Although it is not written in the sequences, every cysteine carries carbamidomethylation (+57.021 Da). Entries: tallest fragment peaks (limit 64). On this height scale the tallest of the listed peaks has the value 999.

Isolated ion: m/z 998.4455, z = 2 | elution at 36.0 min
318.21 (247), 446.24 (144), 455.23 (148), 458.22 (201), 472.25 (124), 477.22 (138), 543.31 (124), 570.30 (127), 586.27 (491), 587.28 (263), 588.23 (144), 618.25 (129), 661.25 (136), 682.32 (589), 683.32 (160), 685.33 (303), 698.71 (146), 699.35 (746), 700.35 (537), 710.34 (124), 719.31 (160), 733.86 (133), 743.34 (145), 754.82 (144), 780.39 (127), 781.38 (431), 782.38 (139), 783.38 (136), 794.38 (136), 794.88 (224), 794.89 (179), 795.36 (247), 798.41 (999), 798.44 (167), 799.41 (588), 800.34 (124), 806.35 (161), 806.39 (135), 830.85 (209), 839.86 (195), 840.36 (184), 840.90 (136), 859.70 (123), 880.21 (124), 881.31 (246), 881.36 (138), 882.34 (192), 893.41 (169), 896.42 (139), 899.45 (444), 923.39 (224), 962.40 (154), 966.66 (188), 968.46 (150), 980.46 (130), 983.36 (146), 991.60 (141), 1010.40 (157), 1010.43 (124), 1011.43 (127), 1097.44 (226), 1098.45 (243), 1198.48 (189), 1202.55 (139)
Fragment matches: y2 (318.21), b4 (458.22), b5 (586.27), b6-NH3 (682.32), b6-NH3 M+1 (683.32), b6 (699.35), b7-H2O (780.39), b7-NH3 (781.38), b7-NH3 M+1 (782.38), b7 (798.41), b8-H2O (881.36), b8 (899.45), y8 (923.39), b9-H2O (968.46), y9 (1010.40), y10 (1097.44), y11 (1198.48)
Interpretation: LDDNQIVTSSGDTTCALW, 0.90
Mods: only the fixed ones
Chemical formula: C83H130N22O33S
Mass error: -6.4 ppm
Intensity explained: 40%
Cleavages seen: 8 of 17
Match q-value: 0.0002

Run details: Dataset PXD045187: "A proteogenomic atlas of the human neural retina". The sample was obtained from Homo sapiens. Conditions of this sample: material: neural retina; clinical group: healthy (no visual impairment). The digestion used chymotrypsin. Mass spectrometer used: timsTOF Pro 2. Fragments were measured at unit resolution, so match them within 0.5 m/z.